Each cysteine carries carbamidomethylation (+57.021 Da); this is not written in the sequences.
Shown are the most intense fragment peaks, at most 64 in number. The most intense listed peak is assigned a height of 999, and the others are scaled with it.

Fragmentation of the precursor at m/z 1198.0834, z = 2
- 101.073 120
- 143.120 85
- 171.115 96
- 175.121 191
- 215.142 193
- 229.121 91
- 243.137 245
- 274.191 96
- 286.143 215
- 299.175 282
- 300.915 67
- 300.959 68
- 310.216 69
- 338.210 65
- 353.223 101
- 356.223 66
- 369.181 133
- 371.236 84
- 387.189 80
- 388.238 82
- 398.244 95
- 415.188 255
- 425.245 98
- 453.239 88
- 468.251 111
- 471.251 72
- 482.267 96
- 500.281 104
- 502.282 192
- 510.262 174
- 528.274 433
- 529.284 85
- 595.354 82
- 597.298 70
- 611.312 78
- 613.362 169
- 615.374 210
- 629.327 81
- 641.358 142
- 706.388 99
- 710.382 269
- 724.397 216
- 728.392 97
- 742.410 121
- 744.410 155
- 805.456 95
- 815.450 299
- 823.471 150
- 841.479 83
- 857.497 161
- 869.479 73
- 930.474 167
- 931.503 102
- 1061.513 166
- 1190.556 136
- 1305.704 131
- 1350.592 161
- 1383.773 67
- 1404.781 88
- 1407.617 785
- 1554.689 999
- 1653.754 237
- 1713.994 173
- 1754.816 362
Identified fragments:
- 175.12: y1
- 274.19: y2
- 388.24: y3
- 502.28: y4
- 744.41: y6
- 815.45: y7
- 930.47: y8
- 1061.51: y9
- 1190.56: y10
- 1350.59: y11
- 1407.62: y12
- 1554.69: y13
- 1653.75: y14
- 1754.82: y15
- 243.14: b2
- 356.22: b3
- 471.25: b4
- 528.27: b5
- 641.36: b6
- 742.41: b7
- 841.48: b8
- 338.21: b3-H2O
- 453.24: b4-H2O
- 510.26: b5-H2O
- 724.40: b7-H2O
- 823.47: b8-H2O
- 215.14: a2
- 500.28: a5
- 613.36: a6
- 143.12: internal GI-CO
- 171.12: internal GI
- 229.12: internal ID
- 286.14: internal IDG
- 371.24: internal GITV
- 387.19: internal DGIT
Call: EIIDGITVFGCEMDAELNNVR (confidence 99%)
Calculated mass: 2394.1195 Da
Precursor mass error: +13.6 ppm
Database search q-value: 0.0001

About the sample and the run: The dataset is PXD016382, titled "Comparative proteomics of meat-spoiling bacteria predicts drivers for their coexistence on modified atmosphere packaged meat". Recorded for this sample: material: bacterial cells; medium: meat simulation medium; time: exponential growth phase. The proteins had been digested by trypsin. Peptides were fragmented with HCD and the spectra were recorded on Q Exactive HF-X.